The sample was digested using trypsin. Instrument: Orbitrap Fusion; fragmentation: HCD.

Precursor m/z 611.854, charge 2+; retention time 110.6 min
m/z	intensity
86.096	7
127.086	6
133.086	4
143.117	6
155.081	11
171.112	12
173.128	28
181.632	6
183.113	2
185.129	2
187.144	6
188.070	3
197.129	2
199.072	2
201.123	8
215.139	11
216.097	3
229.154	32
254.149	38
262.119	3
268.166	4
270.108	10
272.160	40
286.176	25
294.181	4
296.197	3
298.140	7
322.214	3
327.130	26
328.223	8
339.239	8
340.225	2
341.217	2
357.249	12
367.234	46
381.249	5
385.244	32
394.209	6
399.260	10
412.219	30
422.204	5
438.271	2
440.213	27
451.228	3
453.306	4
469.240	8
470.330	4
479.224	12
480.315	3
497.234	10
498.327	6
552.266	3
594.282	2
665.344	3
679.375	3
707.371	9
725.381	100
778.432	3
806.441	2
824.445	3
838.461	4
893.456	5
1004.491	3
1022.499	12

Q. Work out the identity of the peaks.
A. 725.38 [y8]; 367.23 [b4-H2O]; 272.16 [b3]; 254.15 [b3-H2O]; 229.15 [y2]; 385.24 [b4]; 173.13 [VT-CO internal]; 440.21 [PGDGI internal]; 327.13 [PGDG internal]; 286.18 [y3]; 357.25 [a4]; 171.11 [b2]; 215.14 [TL internal]; 155.08 [PG internal]; 497.23 [PGDGIG internal]; 270.11 [PGD internal]; 399.26 [y4]; 707.37 [y8-H2O]; 328.22 [TLI internal]; 201.12 [VT internal]; 86.10 [immonium L/I]; 127.09 [PG-CO internal]; 143.12 [a2]; 187.14 [TL-CO internal]; 498.33 [b5]; 381.25 [y4-H2O]; 268.17 [y3-H2O]; 838.46 [y9]; 470.33 [a5]; 480.32 [b5-H2O]; 824.45 [b9]; 183.11 [VT-H2O internal]; 806.44 [b9-H2O]; 197.13 [TL-H2O internal]

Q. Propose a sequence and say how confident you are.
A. AVTLIPGDGIGPL
Reliability: 99%
Close rivals: none